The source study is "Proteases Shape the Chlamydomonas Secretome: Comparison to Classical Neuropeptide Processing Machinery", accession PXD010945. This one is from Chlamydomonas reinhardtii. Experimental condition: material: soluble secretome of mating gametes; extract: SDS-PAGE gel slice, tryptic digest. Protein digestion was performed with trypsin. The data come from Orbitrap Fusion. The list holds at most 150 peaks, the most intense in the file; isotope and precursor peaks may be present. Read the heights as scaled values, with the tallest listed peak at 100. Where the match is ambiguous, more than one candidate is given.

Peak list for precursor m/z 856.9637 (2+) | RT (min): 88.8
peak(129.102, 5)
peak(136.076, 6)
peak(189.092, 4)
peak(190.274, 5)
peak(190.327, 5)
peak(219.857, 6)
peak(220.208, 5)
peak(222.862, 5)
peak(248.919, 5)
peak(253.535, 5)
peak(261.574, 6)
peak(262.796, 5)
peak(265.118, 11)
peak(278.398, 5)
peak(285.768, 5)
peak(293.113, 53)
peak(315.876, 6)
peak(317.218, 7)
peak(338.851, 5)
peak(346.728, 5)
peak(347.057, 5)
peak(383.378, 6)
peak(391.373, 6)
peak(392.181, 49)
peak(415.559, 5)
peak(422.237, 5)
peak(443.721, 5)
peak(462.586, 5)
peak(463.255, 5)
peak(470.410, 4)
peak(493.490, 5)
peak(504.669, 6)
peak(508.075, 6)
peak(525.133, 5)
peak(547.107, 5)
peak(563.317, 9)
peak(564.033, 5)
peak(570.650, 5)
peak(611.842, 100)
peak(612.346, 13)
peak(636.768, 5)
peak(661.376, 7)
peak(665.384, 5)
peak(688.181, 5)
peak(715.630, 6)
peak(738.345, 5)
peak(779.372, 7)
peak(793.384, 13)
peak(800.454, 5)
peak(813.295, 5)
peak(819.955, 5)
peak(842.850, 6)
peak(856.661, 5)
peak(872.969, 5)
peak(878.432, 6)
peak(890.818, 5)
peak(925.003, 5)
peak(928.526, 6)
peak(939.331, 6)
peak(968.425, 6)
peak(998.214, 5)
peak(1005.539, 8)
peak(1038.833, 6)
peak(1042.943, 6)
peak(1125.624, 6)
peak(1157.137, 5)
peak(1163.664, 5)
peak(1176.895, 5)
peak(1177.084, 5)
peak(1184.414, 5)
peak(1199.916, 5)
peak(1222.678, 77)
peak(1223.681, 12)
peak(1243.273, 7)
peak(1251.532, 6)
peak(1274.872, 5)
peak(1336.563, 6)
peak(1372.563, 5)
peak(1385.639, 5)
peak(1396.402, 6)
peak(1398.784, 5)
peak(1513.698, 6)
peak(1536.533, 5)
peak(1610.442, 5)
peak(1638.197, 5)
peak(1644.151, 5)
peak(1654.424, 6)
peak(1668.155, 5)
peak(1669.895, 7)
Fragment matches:
317.218  y3+ +VAK
1125.624  y10+
563.317  y10++
1222.678  y11+ +P
611.842  y11++
661.376  y12++ +V
293.113  b2+ +YE
392.181  b3+ +V
129.102  y1-H2O+
265.118  a2+
422.237  internal-PPNI
136.076  immonium Y
612.346  y11++ iso1
1223.681  y11+ iso1
Candidate sequences: {"YEVVPPNIQQDIVAK": "90%"}
Elemental formula: C78H125N19O24 | Calculated monoisotopic mass: 1711.9145 Da | Intensity explained: 47% | Cleavages seen: 5 of 14 | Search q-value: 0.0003 | From protein: Elongation factor G, chloroplastic (CHLRE_02g076250v5, A0A2K3E076) | Residues whose order the peaks leave open: Y1-E2, P6-I12, V13-K15